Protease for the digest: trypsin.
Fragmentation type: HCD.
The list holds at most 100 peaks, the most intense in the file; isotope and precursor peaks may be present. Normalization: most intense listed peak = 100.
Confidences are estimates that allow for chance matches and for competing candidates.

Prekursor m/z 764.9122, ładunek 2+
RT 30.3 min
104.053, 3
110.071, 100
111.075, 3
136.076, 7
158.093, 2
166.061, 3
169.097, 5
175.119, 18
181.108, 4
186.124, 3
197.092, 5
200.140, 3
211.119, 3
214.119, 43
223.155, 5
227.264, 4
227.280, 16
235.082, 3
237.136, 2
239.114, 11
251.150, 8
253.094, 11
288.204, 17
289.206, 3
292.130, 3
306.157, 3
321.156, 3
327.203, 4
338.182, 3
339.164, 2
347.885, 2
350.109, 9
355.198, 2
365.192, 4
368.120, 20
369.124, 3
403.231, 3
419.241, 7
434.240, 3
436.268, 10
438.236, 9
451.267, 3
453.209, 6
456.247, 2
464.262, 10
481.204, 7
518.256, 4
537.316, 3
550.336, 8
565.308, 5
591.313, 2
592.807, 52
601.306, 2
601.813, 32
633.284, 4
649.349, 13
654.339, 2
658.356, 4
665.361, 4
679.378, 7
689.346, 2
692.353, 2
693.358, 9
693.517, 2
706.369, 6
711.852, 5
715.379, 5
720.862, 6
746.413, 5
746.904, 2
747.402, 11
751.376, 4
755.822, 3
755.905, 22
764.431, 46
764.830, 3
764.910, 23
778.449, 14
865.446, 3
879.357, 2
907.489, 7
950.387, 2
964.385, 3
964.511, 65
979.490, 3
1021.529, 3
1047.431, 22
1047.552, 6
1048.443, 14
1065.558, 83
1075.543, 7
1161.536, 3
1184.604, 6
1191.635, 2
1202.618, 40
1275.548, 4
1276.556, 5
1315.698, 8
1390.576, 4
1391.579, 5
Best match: VNIHTGEVEVIYR
How sure: 99%
PTMs: none
Molecular formula: C68H109N19O21
Calculated mass: 1527.8045 Da
Matched intensity: 66%
Residues the ladder does not order: none
Matched peaks: y1 at 175.119, y2 at 338.182, y3 at 451.267, y4 at 550.336, y5 at 679.378, y6 at 778.449, y7 at 907.489, y8 at 964.511, y9 at 1065.558, y10 at 1202.618, y10^2+ at 601.813, y11 at 1315.698, y11^2+ at 658.356, y12^2+ at 715.379, b2 at 214.119, b3 at 327.203, b4 at 464.262, b5 at 565.308, b7 at 751.376, b9 at 979.490, b11 at 1191.635, y1-NH3 at 158.093, y2-NH3 at 321.156, y3-NH3 at 434.240, y9-H2O at 1047.552, y10-H2O at 1184.604, y10-H2O^2+ at 592.807, y11-H2O^2+ at 649.349, y12-H2O^2+ at 706.369, b2-NH3 at 197.092, a2 at 186.124, a4 at 436.268, a5 at 537.316, precursor-H2O^2+ at 755.905, precursor^2+ at 764.910, internal HT-CO at 211.119, internal IH-CO at 223.155, internal HT at 239.114, internal IH at 251.150, internal NIH at 365.192, immonium H at 110.071, immonium Y at 136.076, immonium H 13C at 111.075